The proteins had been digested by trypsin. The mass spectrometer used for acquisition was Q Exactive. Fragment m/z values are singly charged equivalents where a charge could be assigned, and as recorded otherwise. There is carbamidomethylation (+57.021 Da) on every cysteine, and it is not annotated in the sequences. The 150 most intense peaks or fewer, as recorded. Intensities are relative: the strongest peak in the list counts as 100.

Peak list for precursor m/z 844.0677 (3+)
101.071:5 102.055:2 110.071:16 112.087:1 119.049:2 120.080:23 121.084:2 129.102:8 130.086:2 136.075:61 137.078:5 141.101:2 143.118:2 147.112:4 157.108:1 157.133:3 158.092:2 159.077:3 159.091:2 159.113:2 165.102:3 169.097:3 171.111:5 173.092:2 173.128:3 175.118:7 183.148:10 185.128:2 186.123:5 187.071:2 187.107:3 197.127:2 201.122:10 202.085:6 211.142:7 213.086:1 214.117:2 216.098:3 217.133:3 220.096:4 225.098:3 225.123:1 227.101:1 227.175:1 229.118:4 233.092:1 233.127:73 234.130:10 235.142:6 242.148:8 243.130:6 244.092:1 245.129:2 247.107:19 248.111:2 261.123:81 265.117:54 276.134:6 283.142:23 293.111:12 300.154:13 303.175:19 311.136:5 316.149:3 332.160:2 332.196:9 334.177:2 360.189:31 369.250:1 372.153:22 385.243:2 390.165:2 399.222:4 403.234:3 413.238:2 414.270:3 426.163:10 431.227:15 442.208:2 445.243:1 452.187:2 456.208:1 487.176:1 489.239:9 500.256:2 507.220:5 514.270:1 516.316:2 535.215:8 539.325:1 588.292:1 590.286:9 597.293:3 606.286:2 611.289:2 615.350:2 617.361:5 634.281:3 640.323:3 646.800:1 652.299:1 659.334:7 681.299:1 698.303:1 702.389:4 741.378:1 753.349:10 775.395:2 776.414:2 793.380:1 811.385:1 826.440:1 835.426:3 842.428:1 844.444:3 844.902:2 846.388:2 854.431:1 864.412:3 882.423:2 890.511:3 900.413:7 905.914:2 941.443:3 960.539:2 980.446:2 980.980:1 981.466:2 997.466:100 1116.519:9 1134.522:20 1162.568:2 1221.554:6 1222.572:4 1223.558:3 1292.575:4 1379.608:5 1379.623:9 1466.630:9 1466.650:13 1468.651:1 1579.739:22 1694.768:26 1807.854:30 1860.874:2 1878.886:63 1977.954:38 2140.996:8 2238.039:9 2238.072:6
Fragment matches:
y1 +R 175.118
y2 +Q 303.175
y4 +GE 489.239
y5 +T 590.286
y6 +Y 753.349
y7 +F 900.413
y8 +P 997.466
y9 +H 1134.522
y10 +S 1221.554
y10(2+) 611.289
y11(2+) +A 646.800
y12 +S 1379.623
y13 +S 1466.650
y14 +I 1579.739
y15 +D 1694.768
y16 +L 1807.854
y17 +A 1878.886
y18 +V 1977.954
y19 +Y 2140.996
y20 +P 2238.072
b2 +EY 293.111
b3 +P 390.165
b5 +YV 652.299
y1-18 157.108
y1-17 158.092
y8-17 980.446
y9-18 1116.519
y17-18 1860.874
b3-18 372.153
b4-18 535.215
b5-18 634.281
a1 102.055
a2 265.117
VA-28 internal 143.118
AL-28 internal 157.133
SA internal 159.077
VA internal 171.111
IS-28 internal 173.128
AL internal 185.128
GE internal 187.071
IS internal 201.122
PF-28 internal 217.133
SH internal 225.098
LD internal 229.118
YP-28 internal 233.127
PF internal 245.129
YP internal 261.123
FY-28 internal 283.142
ALD internal 300.154
FY internal 311.136
DIS internal 316.149
YVA internal 334.177
PYV internal 360.189
VALD internal 399.222
ALDI internal 413.238
PYVA internal 431.227
PYVALD internal 659.334
Imm-Q 101.071
Imm-H 110.071
Imm-R-17 112.087
Imm-F 120.080
Imm-Y 136.075
Imm-F iso1 121.084
Imm-Y iso1 137.078
YP-28 internal iso1 234.130
Suggested sequence: EYPYVALDISSASHPFYTGEQR
Probability correct: 0.99
Could also be: none in contention
Modified residues: none; Elemental formula: C115H164N28O37; Monoisotopic mass: 2529.1812 Da; Bond coverage: 19 of 21; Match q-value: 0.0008; Precursor neutral mass: 2529.181 Da; Order not shown by the fragments: E1-Y2, G19-E20